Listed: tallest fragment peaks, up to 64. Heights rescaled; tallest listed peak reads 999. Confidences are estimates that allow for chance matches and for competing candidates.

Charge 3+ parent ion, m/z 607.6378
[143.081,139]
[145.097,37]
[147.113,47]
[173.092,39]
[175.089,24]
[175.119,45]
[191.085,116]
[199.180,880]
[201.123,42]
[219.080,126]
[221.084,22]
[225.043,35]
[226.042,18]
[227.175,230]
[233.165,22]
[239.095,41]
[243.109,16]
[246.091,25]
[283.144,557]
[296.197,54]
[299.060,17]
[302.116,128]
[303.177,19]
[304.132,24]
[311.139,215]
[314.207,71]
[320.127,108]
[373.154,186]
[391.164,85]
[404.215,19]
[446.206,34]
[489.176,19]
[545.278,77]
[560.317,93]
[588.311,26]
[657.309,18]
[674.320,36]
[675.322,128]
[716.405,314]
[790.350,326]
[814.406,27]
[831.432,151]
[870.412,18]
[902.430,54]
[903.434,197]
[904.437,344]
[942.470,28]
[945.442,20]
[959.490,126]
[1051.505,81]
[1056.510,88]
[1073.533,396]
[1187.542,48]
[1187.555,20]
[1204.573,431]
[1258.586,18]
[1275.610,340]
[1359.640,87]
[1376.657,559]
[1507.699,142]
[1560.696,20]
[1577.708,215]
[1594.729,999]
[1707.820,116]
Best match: IISMTAMNQDGVRQEK - 0.99
Modified residues: none
Mass error: -0.3 ppm
Explained intensity: 69%
Bond coverage: 13 of 15
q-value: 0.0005
Organism: Caenorhabditis elegans
Order not fixed by the main ion series: G11-V12, Q14-E15
Peak identities: internal TA-CO at 145.10 | y1+ at 147.11 | internal TA at 173.09 | internal SM-CO at 191.09 | a2+ at 199.18 | internal IS at 201.12 | internal SM at 219.08 | b2+ at 227.18 | internal NQ at 243.11 | internal MN at 246.09 | b3-H2O+ at 296.20 | internal SMT-H2O at 302.12 | internal MTA at 304.13 | b3+ at 314.21 | internal SMT at 320.13 | internal SMTA at 391.16 | y3+ at 404.22 | internal MNQD at 489.18 | y4+ at 560.32 | y6+ at 716.41 | y7-NH3+ at 814.41 | y7+ at 831.43 | y8-NH3+ at 942.47 | y8+ at 959.49 | y9-NH3+ at 1056.51 | y9+ at 1073.53 | y10-NH3+ at 1187.54 | y10+ at 1204.57 | y11-NH3+ at 1258.59 | y11+ at 1275.61 | y12-NH3+ at 1359.64 | y12+ at 1376.66 | y13+ at 1507.70 | y14-NH3+ at 1577.71 | y14+ at 1594.73 | y15+ at 1707.82

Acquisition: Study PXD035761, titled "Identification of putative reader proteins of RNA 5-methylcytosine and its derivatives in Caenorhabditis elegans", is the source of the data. The analysed material came from Caenorhabditis elegans. Sample conditions: material: whole worm lysate, RNA bait pulldown; time: gravid adult; medium: NGM plates with E. coli HB101. The digestion used trypsin. Instrument | Q Exactive. Charge deconvolution was applied to those fragments whose charge was readable.